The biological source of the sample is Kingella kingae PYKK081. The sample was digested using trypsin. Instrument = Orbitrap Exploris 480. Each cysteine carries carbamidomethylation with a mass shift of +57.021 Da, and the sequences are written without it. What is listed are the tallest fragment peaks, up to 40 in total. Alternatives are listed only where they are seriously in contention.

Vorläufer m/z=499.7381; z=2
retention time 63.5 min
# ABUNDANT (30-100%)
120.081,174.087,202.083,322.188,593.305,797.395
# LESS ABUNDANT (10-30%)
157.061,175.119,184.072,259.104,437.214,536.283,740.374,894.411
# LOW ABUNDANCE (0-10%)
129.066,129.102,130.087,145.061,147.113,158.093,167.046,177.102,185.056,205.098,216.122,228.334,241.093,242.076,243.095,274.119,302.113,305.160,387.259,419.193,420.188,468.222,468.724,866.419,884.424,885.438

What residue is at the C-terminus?
It is arginine (R).

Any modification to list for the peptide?
Negative.

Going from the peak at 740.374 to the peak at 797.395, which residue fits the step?
The step is 57.021; glycine (G) has residue mass 57.021 and matches it.

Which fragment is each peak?
  120.081 immonium F
  145.061 internal-SG
  158.093 y1-NH3
  174.087 a2
  175.119 y1
  177.102 internal-GF-CO
  184.072 b2-H2O
  185.056 b2-NH3
  202.083 b2
  205.098 internal-GF
  241.093 b3-H2O
  242.076 b3-NH3
  259.104 b3
  305.160 y2-NH3
  322.188 y2
  419.193 internal-FGVD
  420.188 y3-NH3
  437.214 y3
  536.283 y4
  593.305 y5
  740.374 y6
  797.395 y7
  866.419 y8-H2O
  884.424 y8

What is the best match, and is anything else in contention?
NSGFGVDFR
Match confidence: 0.99
Other candidates: none found

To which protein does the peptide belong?
PilC2 (pilC2, B6SE68), residues 386 to 394 (shared; other genes: 1).

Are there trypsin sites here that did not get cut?
None present.